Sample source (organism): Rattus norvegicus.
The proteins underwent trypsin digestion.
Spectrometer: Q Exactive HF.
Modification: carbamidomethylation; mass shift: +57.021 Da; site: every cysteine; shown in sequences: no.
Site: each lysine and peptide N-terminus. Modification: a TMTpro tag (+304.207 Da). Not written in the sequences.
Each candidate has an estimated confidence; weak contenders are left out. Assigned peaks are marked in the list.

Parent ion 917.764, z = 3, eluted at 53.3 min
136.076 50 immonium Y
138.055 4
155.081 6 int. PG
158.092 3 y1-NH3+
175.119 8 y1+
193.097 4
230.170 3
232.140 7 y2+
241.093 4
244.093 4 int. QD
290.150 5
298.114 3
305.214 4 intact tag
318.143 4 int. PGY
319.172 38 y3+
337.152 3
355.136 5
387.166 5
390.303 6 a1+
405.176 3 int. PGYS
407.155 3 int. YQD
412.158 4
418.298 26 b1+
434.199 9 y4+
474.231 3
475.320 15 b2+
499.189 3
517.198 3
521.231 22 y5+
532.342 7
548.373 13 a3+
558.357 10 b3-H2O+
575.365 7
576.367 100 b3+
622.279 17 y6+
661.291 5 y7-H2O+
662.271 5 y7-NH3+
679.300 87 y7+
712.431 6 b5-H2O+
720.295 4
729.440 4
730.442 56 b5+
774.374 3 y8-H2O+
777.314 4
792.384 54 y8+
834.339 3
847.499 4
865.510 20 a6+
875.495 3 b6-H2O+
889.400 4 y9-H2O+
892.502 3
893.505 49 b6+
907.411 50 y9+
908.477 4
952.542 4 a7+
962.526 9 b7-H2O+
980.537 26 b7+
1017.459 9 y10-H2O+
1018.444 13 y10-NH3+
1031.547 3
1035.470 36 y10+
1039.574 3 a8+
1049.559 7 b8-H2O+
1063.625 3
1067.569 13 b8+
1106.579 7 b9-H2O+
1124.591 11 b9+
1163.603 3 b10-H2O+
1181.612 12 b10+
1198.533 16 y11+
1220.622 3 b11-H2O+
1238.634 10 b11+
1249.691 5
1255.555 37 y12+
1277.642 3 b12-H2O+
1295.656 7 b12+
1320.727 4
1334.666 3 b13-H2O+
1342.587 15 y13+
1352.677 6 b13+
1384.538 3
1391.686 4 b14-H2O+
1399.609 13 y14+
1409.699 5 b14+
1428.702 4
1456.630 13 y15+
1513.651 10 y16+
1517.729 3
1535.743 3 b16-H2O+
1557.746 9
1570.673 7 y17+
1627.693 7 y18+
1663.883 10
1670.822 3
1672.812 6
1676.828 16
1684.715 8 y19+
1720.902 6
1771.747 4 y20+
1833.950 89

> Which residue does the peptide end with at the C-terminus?
Arginine, R.

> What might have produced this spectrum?
IGTPGYSSGGGGGGSGYQDLGTSDSGR (prob. 0.99)

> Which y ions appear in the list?
y1, y2, y3, y4, y5, y6, y7, y8, y9, y10, y11, y12, y13, y14, y15, y16, y17, y18, y19 and y20.